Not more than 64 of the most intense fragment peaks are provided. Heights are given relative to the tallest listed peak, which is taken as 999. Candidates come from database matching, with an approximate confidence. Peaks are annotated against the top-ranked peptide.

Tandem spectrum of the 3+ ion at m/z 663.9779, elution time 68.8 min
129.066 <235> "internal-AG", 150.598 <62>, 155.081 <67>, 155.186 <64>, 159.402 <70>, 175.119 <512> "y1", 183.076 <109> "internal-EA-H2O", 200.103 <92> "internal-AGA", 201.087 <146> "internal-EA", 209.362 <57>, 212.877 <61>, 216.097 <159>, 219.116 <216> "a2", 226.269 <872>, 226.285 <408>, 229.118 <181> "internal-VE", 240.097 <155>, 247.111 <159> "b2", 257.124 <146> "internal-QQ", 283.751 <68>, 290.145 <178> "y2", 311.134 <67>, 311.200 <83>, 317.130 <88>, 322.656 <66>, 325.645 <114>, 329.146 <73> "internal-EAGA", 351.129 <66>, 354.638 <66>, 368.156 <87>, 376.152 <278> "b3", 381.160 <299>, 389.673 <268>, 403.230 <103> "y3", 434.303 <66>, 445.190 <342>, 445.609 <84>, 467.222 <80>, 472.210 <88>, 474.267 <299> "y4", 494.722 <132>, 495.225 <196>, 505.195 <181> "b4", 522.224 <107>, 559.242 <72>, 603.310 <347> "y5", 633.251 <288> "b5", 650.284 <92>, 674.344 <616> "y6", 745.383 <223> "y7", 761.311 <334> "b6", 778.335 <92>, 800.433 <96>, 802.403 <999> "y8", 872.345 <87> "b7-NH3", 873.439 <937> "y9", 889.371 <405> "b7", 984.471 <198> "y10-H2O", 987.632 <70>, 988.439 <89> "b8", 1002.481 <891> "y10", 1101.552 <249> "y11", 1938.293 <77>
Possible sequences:
* M(+15.99)VEEQQQVEAGAAEALDR [99%]
Molecular formula: C80H132N24O33S | Calculated mass: 1988.9109 Da | Precursor mass error: +0.5 ppm | Bond coverage: 16 of 17 | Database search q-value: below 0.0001 | From protein: Kinesin motor domain-containing protein (CHLRE_13g588600v5, A0A2K3D0X3) | Protein positions: 1248-1265 | Species: Chlamydomonas reinhardtii | Order not fixed by the main ion series: M1-V2

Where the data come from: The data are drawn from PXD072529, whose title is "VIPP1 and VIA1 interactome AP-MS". Organisms in this study: Synechocystis sp. PCC 6803 and Chlamydomonas reinhardtii. Conditions of this sample: extract: co-immunoprecipitation eluate, in-gel trypsin digest. enzyme=trypsin. Ion dissociation was performed by HCD.